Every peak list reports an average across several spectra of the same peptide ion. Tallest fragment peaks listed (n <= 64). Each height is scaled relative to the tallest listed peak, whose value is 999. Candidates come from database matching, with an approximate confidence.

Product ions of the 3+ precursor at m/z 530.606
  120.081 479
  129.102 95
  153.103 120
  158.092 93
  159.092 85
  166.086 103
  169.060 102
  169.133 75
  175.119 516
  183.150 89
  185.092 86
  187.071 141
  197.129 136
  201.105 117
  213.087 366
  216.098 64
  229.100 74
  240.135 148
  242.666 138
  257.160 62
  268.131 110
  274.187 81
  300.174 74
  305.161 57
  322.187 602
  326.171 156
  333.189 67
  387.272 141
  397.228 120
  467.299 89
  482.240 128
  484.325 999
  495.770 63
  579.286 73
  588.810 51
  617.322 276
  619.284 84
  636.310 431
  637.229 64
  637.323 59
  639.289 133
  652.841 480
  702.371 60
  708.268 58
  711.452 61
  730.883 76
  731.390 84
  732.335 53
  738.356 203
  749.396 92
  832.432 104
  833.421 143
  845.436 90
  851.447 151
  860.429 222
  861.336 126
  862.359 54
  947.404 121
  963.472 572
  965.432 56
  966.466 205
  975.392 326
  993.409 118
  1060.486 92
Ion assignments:
ion	m/z
y1	175.119
y2	274.187
y3	387.272
y4	484.325
y4(2+)	242.666
y6	711.452
y9(2+)	495.770
y10(2+)	588.810
y11(2+)	617.322
y12(2+)	652.841
y13(2+)	702.371
y14(2+)	730.883
b2	187.071
b10	993.409
y1-17	158.092
y2-17	257.160
y4-17	467.299
b2-18	169.060
b3-18	268.131
b10-18	975.392
immonium W	159.092
y14(2+) iso1	731.390
Plausible peptides:
1. EGVAGWAGENLPLVR with a sodium ion in place of a proton (+21.982 Da) (unlocalised) (99%)
Protein match: Uncharacterized protein YibN (yibN, P0AG27)
Location: 127-141
Species: Escherichia coli

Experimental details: organism=Escherichia coli. Tandem mass spectra were obtained by HCD.